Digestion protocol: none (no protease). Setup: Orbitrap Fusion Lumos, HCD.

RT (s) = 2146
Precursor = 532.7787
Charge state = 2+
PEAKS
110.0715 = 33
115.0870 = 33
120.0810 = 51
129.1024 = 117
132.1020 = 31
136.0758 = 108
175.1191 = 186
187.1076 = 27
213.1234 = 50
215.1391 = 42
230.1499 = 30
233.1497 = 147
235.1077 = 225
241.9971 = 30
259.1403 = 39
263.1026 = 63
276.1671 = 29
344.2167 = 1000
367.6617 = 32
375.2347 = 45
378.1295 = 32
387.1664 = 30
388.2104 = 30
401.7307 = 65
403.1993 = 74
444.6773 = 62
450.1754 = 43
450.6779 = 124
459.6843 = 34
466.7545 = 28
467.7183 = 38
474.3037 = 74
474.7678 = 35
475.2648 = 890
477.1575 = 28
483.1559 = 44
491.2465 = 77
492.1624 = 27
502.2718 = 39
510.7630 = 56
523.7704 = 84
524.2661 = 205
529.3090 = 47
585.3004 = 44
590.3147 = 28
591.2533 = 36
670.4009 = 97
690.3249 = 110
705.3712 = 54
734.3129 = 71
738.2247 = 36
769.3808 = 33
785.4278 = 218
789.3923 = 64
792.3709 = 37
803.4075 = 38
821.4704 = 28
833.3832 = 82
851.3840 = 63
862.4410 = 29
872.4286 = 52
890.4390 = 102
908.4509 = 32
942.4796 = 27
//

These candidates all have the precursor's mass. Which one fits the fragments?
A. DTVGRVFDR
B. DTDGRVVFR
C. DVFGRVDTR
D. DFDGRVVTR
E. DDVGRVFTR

The answer is DFDGRVVTR, option D. Matched b and y fragment ions: 4 for A, 3 for B, 5 for C, 13 for D and 5 for E.

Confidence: 99%
Peaks accounted for: 120.08: imm. F, 175.12: y1, 235.11: a2, 259.14: y2-NH3, 263.10: b2, 276.17: y2, 344.22: y6++, 375.23: y3, 378.13: b3, 401.73: y7++, 466.75: y8-NH3++, 474.30: y4, 475.26: y8++, 523.77: parent-H2O++, 524.27: parent-NH3++, 591.25: b5, 670.40: y6-NH3, 690.32: b6, 785.43: y7-NH3, 789.39: b7, 862.44: a8, 872.43: b8-H2O, 890.44: b8